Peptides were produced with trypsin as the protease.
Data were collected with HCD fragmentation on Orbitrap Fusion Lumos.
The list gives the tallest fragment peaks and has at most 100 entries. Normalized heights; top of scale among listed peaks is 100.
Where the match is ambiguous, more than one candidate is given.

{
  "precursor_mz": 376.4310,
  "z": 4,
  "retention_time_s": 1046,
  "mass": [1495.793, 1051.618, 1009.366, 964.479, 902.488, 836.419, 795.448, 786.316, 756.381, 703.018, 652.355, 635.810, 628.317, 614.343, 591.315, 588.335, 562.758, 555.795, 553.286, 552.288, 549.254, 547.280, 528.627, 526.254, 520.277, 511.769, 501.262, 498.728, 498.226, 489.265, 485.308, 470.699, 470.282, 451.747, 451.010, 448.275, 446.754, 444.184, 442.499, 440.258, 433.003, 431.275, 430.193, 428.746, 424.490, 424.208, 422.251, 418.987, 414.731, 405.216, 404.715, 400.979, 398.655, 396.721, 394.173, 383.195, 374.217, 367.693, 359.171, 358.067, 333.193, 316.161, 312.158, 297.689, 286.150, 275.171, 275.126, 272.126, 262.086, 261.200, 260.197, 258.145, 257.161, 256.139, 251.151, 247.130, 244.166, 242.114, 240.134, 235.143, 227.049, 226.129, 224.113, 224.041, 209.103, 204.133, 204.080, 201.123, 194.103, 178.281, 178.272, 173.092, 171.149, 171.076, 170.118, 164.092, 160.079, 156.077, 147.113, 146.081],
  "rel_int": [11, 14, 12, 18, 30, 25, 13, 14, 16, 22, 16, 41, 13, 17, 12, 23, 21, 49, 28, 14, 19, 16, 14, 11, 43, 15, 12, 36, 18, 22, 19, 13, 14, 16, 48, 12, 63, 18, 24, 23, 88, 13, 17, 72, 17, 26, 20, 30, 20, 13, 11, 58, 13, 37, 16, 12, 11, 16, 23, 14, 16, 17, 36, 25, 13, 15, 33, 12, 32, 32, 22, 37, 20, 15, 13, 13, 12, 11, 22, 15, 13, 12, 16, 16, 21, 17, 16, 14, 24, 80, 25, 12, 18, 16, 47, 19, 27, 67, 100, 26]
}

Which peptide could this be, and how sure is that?
1. MTC(cam)AHC(cam)RTPLQK (near certain)

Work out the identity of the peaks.
y1 = 147.11, y2-H2O = 257.16, y2-NH3 = 258.15, y2 = 275.17, y10^3+ = 424.21, y7^2+ = 451.75, y4 = 485.31, y8-NH3^2+ = 511.77, y8^2+ = 520.28, y9-NH3^2+ = 547.28, y9^2+ = 555.80, y10^2+ = 635.81, y7 = 902.49